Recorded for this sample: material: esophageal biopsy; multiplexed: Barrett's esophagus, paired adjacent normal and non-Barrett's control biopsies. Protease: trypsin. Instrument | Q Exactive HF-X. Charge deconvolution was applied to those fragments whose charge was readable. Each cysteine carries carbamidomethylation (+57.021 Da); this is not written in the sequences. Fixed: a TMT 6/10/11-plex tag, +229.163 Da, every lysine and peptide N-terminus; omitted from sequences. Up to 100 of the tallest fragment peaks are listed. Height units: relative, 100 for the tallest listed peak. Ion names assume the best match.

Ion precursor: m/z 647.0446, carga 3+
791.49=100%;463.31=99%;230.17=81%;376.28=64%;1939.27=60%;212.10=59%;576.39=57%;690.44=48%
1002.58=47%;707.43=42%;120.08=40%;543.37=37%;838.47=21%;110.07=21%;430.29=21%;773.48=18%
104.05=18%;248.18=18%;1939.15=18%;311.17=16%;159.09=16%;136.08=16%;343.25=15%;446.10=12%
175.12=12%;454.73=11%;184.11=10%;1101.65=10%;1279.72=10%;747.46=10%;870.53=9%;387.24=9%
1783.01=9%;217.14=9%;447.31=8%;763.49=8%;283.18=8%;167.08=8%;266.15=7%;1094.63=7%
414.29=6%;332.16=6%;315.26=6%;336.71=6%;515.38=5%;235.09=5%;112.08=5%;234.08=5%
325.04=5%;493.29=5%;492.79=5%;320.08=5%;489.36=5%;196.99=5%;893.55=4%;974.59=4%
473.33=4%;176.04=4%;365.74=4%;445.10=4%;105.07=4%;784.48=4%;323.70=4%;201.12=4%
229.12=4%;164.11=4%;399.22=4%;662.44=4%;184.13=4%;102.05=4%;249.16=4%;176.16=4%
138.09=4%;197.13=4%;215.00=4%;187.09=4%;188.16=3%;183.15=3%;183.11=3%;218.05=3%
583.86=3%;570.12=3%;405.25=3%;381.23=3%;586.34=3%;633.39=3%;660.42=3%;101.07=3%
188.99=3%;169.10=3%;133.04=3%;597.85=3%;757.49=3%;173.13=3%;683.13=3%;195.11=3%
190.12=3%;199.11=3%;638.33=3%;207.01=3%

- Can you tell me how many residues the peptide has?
  Its length is 13 residues.

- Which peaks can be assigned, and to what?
  y1+ 376.28
y2+ 463.31
y3+ 576.39
y4+ 707.43
y5+ 838.47
b1+ 343.25
b2+ 430.29
b3+ 543.37
b4+ 690.44
b5+ 791.49
b7+ 1002.58
b8+ 1101.65
b5-H2O+ 773.48
b6-H2O+ 870.53
a1+ 315.26
a3+ 515.38
a4+ 662.44
a5+ 763.49
a7+ 974.59
internal-SI-CO 173.13
internal-SI-H2O 183.11
internal-PN-CO 184.11
internal-TP 199.11
internal-SI 201.12
internal-PN 212.10
internal-PNV 311.17
immonium M 104.05
immonium F 120.08
tag ion 230.17

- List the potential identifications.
  1) LSIFTPNVMMISK - very strong, 99%